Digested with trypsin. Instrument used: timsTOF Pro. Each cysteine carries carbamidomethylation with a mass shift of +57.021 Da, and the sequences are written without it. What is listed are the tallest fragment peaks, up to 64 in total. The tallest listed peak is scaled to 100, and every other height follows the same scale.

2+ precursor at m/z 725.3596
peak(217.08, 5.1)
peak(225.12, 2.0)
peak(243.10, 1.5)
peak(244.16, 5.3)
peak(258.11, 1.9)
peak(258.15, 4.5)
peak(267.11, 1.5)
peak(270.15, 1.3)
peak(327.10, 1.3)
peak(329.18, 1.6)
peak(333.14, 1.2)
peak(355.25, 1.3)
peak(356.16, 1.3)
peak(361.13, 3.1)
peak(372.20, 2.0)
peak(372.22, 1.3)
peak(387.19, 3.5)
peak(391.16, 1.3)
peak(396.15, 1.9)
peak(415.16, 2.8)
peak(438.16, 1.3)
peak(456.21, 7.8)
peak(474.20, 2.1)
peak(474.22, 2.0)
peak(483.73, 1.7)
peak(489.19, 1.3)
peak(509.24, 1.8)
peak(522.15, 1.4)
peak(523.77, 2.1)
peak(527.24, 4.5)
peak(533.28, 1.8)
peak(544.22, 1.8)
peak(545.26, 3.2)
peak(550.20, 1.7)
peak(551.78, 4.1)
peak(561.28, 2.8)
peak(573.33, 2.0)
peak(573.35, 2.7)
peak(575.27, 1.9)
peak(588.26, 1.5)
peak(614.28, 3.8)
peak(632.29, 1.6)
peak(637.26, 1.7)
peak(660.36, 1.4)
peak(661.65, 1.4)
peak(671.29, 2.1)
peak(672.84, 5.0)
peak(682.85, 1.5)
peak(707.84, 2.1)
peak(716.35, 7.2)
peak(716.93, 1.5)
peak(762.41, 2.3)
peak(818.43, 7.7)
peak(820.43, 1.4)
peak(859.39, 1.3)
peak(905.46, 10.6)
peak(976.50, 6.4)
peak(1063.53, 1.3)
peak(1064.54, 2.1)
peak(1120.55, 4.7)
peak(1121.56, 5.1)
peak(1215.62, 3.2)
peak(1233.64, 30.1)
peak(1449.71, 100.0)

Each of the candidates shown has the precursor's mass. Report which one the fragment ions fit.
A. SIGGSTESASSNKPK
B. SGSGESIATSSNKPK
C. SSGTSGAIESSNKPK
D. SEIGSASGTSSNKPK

Option D. Matched fragment ions of the b and y series: 6 for A, 3 for B, 4 for C and 14 for D.

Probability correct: 0.99
Fragment assignments:
* 1449.71 = precursor
* 1233.64 = y13
* 905.46 = y9
* 456.21 = b5-H2O
* 818.43 = y8
* 716.35 = precursor-H2O++
* 976.50 = y10
* 244.16 = y2
* 217.08 = b2
* 1121.56 = y12 isotope
* 672.84 = y14-H2O++
* 1120.55 = y12
* 527.24 = b6-H2O
* 551.78 = y12-H2O++
* 614.28 = b7-H2O
* 387.19 = b4
* 1215.62 = y13-H2O
* 545.26 = b6
* 671.29 = b8-H2O
* 474.22 = b5
* 573.33 = y5
* 329.18 = int(IGSA)
* 632.29 = b7
* 660.36 = y6
* 1063.53 = y11